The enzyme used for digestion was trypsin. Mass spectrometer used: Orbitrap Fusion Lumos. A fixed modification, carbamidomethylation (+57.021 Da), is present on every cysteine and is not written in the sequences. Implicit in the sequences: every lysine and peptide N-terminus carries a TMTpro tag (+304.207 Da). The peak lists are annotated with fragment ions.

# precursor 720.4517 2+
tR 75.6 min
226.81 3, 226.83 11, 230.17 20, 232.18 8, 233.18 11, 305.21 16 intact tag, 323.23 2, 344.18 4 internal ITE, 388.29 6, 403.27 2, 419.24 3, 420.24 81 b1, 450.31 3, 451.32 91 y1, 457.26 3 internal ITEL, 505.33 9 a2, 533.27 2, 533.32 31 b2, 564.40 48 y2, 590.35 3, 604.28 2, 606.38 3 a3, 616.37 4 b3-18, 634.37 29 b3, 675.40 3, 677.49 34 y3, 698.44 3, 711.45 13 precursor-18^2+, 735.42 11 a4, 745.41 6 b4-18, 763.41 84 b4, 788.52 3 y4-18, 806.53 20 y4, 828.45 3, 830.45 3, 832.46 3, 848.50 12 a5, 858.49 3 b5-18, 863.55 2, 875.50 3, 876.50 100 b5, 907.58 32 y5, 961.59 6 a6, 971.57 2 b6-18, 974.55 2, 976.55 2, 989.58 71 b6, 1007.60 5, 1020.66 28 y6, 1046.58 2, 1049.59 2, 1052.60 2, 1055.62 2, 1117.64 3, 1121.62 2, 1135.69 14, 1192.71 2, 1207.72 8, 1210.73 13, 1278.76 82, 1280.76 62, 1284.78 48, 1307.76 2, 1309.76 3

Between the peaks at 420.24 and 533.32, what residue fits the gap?
Between the peaks lies a gap of 113.08, matching leucine or isoleucine (L/I), for which the residue mass is 113.08.

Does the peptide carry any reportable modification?
No reportable modification.

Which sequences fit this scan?
DITELIK
Match confidence: 99%

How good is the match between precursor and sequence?
The calculated m/z is 720.4519, so the error is -0.3 ppm.

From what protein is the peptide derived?
Putative methyl accepting chemotaxis protein (Bd1340, Q6MNB9), residues 369 to 375.

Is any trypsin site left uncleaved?
The peptide contains none.

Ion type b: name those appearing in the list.
b1, b2, b3, b4, b5 and b6.